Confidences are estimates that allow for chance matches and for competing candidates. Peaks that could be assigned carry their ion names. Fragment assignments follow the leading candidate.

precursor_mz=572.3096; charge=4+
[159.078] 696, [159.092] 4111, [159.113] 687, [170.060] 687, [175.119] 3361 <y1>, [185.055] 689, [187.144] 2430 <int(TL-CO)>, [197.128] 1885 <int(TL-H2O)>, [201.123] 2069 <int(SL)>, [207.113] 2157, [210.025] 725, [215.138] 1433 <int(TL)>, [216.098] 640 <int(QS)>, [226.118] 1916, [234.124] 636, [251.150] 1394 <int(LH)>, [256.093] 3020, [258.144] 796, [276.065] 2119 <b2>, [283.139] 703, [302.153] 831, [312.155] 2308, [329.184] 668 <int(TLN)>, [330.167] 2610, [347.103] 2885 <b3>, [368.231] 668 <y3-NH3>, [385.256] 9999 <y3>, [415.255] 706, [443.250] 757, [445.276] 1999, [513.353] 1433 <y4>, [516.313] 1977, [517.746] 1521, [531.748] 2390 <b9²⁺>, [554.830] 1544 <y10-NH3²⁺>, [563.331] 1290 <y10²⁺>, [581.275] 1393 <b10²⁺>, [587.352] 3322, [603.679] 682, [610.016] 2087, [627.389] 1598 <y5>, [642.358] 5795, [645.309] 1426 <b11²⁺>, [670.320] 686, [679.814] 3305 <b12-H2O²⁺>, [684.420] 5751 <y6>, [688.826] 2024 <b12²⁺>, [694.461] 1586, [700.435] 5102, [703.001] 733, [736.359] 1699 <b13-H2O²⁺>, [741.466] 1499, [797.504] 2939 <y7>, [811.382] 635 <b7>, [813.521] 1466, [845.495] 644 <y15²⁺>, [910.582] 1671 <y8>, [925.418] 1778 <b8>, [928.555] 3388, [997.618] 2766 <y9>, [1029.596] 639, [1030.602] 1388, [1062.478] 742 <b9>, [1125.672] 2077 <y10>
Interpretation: DC[Carbamidomethyl]ALHTLNHVQSLLGNKPLR
Certainty: 99%
Modified residues: carbamidomethylation on C2; Molecular formula: C98H164N32O29S; Error: +1.3 ppm; Cleavages seen: 15 of 19; Order taken from the database: D1-C2, L4-H5, T6-L7, P18-L19

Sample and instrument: Protease for the digest: trypsin. Spectra were recorded on Q Exactive HF using HCD fragmentation.